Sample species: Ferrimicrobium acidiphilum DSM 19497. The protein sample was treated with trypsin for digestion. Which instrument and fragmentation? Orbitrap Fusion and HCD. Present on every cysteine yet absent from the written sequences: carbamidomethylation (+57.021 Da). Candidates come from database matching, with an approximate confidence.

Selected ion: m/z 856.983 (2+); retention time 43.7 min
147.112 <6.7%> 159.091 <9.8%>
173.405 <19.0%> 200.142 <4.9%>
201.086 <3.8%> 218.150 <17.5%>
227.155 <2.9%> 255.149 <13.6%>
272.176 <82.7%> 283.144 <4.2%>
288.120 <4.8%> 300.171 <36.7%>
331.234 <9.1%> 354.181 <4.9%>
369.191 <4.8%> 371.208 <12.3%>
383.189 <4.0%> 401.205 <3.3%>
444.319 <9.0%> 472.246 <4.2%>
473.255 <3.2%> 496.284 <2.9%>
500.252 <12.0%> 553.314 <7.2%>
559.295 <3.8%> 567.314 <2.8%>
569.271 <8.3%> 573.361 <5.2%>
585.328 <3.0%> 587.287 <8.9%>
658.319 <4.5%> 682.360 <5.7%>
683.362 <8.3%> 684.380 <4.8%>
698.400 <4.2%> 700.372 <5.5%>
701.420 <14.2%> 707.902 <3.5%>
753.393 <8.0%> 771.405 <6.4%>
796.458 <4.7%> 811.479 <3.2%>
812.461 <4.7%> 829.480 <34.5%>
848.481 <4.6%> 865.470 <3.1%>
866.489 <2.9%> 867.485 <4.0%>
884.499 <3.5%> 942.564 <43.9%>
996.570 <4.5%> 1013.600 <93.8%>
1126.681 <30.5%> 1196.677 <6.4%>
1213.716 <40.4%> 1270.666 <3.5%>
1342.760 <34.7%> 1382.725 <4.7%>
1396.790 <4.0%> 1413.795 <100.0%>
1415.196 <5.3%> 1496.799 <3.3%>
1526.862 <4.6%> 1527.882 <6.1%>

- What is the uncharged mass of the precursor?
  Evaluating 2 × (m/z − 1.00728) gives 1711.951 Da.

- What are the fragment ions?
  147.11 [y(1) +K] | 218.15 [y(2) +A] | 331.23 [y(3) +I] | 444.32 [y(4) +L] | 573.36 [y(5) +E] | 701.42 [y(6) +Q] | 829.48 [y(7) +Q] | 942.56 [y(8) +L] | 1013.60 [y(9) +A] | 1126.68 [y(10) +I] | 1213.72 [y(11) +S] | 1342.76 [y(12) +E] | 1413.80 [y(13) +A] | 300.17 [b(2) +WI] | 371.21 [b(3) +A] | 500.25 [b(4) +E] | 587.29 [b(5) +S] | 700.37 [b(6) +I] | 771.41 [b(7) +A] | 1382.73 [b(12)] | 996.57 [y(9)-NH3] | 698.40 [y(13)-H2O^2] | 569.27 [b(5)-H2O] | 682.36 [b(6)-H2O] | 753.39 [b(7)-H2O] | 272.18 [a(2)] | 201.09 [int. AE] | 288.12 [int. AES] | 401.21 [int. IAES] | 159.09 [Imm-W]

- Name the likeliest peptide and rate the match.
  WIAESIALQQELIAK (0.99)

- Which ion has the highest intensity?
  You are looking at y(13) at m/z 1413.795, which corresponds to the last 13 residues (AESIALQQELIAK), charge 1+.

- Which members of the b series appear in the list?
  b2, b3, b4, b5, b6, b7 and b12.

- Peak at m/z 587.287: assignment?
  m/z 587.287 is b(5): the first 5 residues (WIAES), charge 1+.